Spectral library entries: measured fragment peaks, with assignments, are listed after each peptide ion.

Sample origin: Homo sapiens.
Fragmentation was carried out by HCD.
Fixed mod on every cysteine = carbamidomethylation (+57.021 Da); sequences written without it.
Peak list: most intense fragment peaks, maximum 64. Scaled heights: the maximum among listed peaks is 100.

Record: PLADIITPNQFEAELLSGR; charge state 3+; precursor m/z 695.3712
mass 120.08; i 45; id Imm-F
mass 175.12; i 7; id y1
mass 183.15; i 32; id a2
mass 201.12; i 4; id int LS
mass 211.14; i 23; id b2
mass 212.10; i 34; id int PN
mass 215.14; i 4; id int IT
mass 229.13; i 11
mass 232.14; i 21; id y2
mass 243.11; i 5; id int NQ
mass 249.12; i 6; id int FE-CO
mass 277.12; i 13; id int FE
mass 282.18; i 22; id b3
mass 300.16; i 5; id int LAD
mass 302.15; i 4; id y3-NH3
mass 319.17; i 66; id y3
mass 323.14; i 11
mass 330.18; i 5
mass 340.16; i 47; id int PNQ
mass 351.20; i 5
mass 368.21; i 4
mass 379.20; i 4; id b4-H2O
mass 397.21; i 90; id b4
mass 413.24; i 5; id int LADI
mass 432.26; i 63; id y4
mass 439.25; i 4
mass 441.21; i 16; id int TPNQ
mass 464.28; i 4
mass 482.30; i 22; id a5
mass 492.28; i 5; id b5-H2O
mass 498.26; i 7
mass 510.29; i 67; id b5
mass 514.28; i 6
mass 532.29; i 13
mass 545.34; i 57; id y5
mass 588.28; i 6
mass 593.32; i 14
mass 595.38; i 12; id a6
mass 605.83; i 7
mass 611.34; i 16
mass 616.27; i 12; id int PNQFE
mass 623.38; i 62; id b6
mass 643.17; i 4
mass 674.38; i 47; id y6
mass 680.84; i 18; id y12²⁺
mass 706.42; i 22
mass 707.41; i 13
mass 717.31; i 5
mass 724.43; i 51; id b7
mass 727.41; i 4; id y7-H2O
mass 745.42; i 100; id y7
mass 816.35; i 5
mass 856.46; i 22; id y8-H2O
mass 874.46; i 79; id y8
mass 911.90; i 4
mass 935.52; i 5; id b9
mass 1021.54; i 46; id y9
mass 1063.57; i 11; id b10
mass 1132.57; i 6; id y10-NH3
mass 1133.57; i 6; id y10-NH3 M+1
mass 1142.14; i 6
mass 1149.59; i 5; id y10
mass 1263.62; i 6; id y11
mass 2139.16; i 5
Estimated probability: 0.99

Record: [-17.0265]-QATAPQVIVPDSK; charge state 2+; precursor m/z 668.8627
mass 115.09; i 5
mass 129.10; i 5; id y1-H2O
mass 130.09; i 2; id y1-NH3
mass 145.10; i 1
mass 147.11; i 2; id y1
mass 183.08; i 4; id b2
mass 198.13; i 4; id int PQ-CO
mass 213.09; i 2; id int PD
mass 216.14; i 5; id y2-H2O
mass 226.12; i 52; id int PQ
mass 234.15; i 39; id y2
mass 256.13; i 5; id a3
mass 266.12; i 13; id b3-H2O
mass 284.13; i 28; id b3
mass 297.16; i 3; id int APQ
mass 297.19; i 9
mass 300.12; i 2; id int PDS
mass 309.16; i 9
mass 311.14; i 1
mass 318.13; i 1
mass 325.19; i 36; id int PQV
mass 327.17; i 6; id a4
mass 337.15; i 13; id b4-H2O
mass 349.17; i 7; id y3
mass 355.16; i 13; id b4
mass 359.03; i 2
mass 360.03; i 1
mass 399.19; i 2; id int VPDS
mass 410.28; i 2
mass 421.25; i 1
mass 424.26; i 2
mass 428.22; i 10; id y4-H2O
mass 434.25; i 2; id y8-H2O²⁺
mass 438.27; i 27; id int PQVI
mass 446.23; i 100; id y4
mass 469.24; i 2
mass 483.27; i 9; id y9-NH3²⁺
mass 484.27; i 1
mass 491.79; i 55; id y9²⁺
mass 509.35; i 1
mass 520.32; i 2
mass 527.30; i 2
mass 537.34; i 16; id int PQVIV
mass 545.30; i 36; id y5
mass 552.68; i 1
mass 562.27; i 1; id b6-H2O
mass 580.27; i 11; id b6
mass 651.35; i 2; id a7
mass 658.38; i 24; id y6
mass 679.34; i 24; id b7
mass 749.43; i 4
mass 757.45; i 23; id y7
mass 792.43; i 2; id b8
mass 868.48; i 2; id y8-NH3
mass 885.51; i 7; id y8
mass 947.52; i 1
mass 982.56; i 36; id y9
mass 1238.52; i 1
mass 1339.84; i 1
Estimated probability: 0.99

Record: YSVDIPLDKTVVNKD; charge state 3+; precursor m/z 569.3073
mass 101.07; i 2
mass 102.06; i 2
mass 110.07; i 3
mass 119.05; i 6
mass 120.08; i 9
mass 129.10; i 20
mass 130.09; i 2
mass 136.08; i 100; id Imm-Y
mass 147.11; i 4
mass 159.11; i 8; id int SV-CO
mass 173.13; i 2; id int TV-CO
mass 175.12; i 2
mass 178.05; i 5
mass 178.09; i 9
mass 183.15; i 5; id int IP-CO
mass 187.11; i 7; id int SV
mass 201.12; i 12; id int TV
mass 210.03; i 3
mass 211.14; i 4; id int IP
mass 215.10; i 5; id int VD
mass 215.14; i 2
mass 223.11; i 29; id a2
mass 226.12; i 5
mass 229.12; i 3; id int DI
mass 233.09; i 5; id b2-H2O
mass 243.15; i 4; id int NK
mass 244.13; i 2; id y2-H2O
mass 249.16; i 2
mass 251.10; i 16; id b2
mass 262.14; i 7; id y2
mass 302.14; i 21; id int SVD
mass 326.17; i 5; id int DIP
mass 332.16; i 3; id b3-H2O
mass 376.18; i 5; id y3
mass 387.22; i 4
mass 415.22; i 2; id int SVDI
mass 454.27; i 3; id int PLDK
mass 465.20; i 4; id b4
mass 475.25; i 3; id y4
mass 489.79; i 2
mass 498.30; i 5
mass 524.93; i 2
mass 555.81; i 2; id y10-H2O²⁺
mass 556.31; i 6; id y5-H2O
mass 564.82; i 34; id y10²⁺
mass 621.36; i 7; id y11²⁺
mass 629.28; i 2
mass 654.38; i 3; id int PLDKTV
mass 675.37; i 3; id y6
mass 678.87; i 5; id y12²⁺
mass 728.41; i 6; id y13²⁺
mass 736.29; i 2
mass 738.46; i 2
mass 742.36; i 2
mass 753.45; i 6
mass 771.92; i 6; id y14²⁺
mass 803.46; i 2; id y7
mass 849.37; i 3
mass 867.50; i 3
mass 918.49; i 4; id y8
mass 995.59; i 4
mass 1031.58; i 2; id y9
mass 1111.61; i 2; id y10-NH3
mass 1128.63; i 18; id y10
Estimated probability: 0.99

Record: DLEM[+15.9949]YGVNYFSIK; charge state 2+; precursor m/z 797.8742
mass 143.12; i 15
mass 147.11; i 20; id y1
mass 159.09; i 13
mass 173.13; i 12
mass 175.12; i 9
mass 183.11; i 5
mass 187.14; i 13
mass 195.08; i 5
mass 196.06; i 5
mass 201.12; i 82; id a2
mass 213.09; i 5
mass 215.14; i 6; id int LE-CO
mass 217.08; i 5
mass 229.12; i 40; id b2
mass 243.13; i 4; id int LE
mass 245.08; i 4
mass 256.20; i 11
mass 259.07; i 20; id int EM[+15.9949]-H2O
mass 260.20; i 9; id y2
mass 277.08; i 27; id int EM[+15.9949]
mass 283.11; i 5; id int M[+15.9949]Y-CO
mass 311.11; i 6; id int M[+15.9949]Y
mass 316.11; i 4
mass 347.23; i 26; id y3
mass 358.16; i 36; id b3
mass 400.16; i 10
mass 418.16; i 4
mass 479.16; i 12
mass 494.30; i 24; id y4
mass 505.19; i 18; id b4
mass 560.20; i 10
mass 619.31; i 6; id y10²⁺
mass 628.34; i 4
mass 657.36; i 15; id y5
mass 659.36; i 10
mass 735.41; i 11
mass 744.30; i 4
mass 765.88; i 11; id prec-CH4SO²⁺
mass 766.37; i 12; id prec-CH4SO²⁺ M+1
mass 771.40; i 46; id y6
mass 779.38; i 4
mass 789.39; i 4
mass 839.44; i 4
mass 848.50; i 11
mass 855.34; i 5
mass 864.44; i 5
mass 870.47; i 19; id y7
mass 875.45; i 12
mass 892.44; i 4
mass 927.49; i 100; id y8
mass 938.48; i 5
mass 995.57; i 13
mass 1010.53; i 6
mass 1032.51; i 5
mass 1037.56; i 4
mass 1089.54; i 14
mass 1090.56; i 76; id y9
mass 1100.53; i 5
mass 1108.47; i 5
mass 1123.62; i 10
mass 1173.60; i 16; id y10-CH4SO
mass 1237.60; i 26; id y10
mass 1239.62; i 4
mass 1303.65; i 5
Estimated probability: 0.99

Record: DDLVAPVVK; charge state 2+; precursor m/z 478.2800
mass 129.10; i 5; id y1-H2O
mass 130.09; i 3; id y1-NH3
mass 136.08; i 2
mass 141.10; i 2; id int AP-CO
mass 143.05; i 1
mass 147.11; i 9; id y1
mass 159.08; i 1
mass 169.10; i 4; id int AP
mass 169.13; i 6; id int PV-CO
mass 185.06; i 25
mass 185.17; i 15; id int LV-CO
mass 197.13; i 11; id int PV
mass 201.13; i 5; id int DL-CO
mass 203.07; i 20; id a2
mass 213.05; i 1; id b2-H2O
mass 213.16; i 6; id int LV
mass 228.17; i 3; id y2-H2O
mass 229.12; i 2; id int DL
mass 231.06; i 41; id b2
mass 239.10; i 2
mass 246.18; i 21; id y2
mass 250.16; i 1
mass 268.17; i 14; id int VAP
mass 280.13; i 2
mass 296.20; i 13; id int PVV
mass 297.10; i 1
mass 298.14; i 9
mass 316.15; i 9; id a3
mass 326.14; i 3; id b3-H2O
mass 339.24; i 10
mass 344.15; i 30; id b3
mass 345.25; i 3; id y3
mass 367.24; i 20; id int VAPV
mass 371.12; i 3
mass 379.20; i 3
mass 397.21; i 8
mass 421.25; i 1
mass 438.31; i 3
mass 442.31; i 59; id y4
mass 443.22; i 4; id b4
mass 454.98; i 7
mass 464.96; i 7
mass 465.96; i 3
mass 466.31; i 7
mass 480.32; i 1
mass 495.33; i 7
mass 513.34; i 100; id y5
mass 514.27; i 1
mass 567.30; i 1
mass 579.39; i 1
mass 612.41; i 90; id y6
mass 725.50; i 24; id y7
mass 728.37; i 1
Estimated probability: 0.99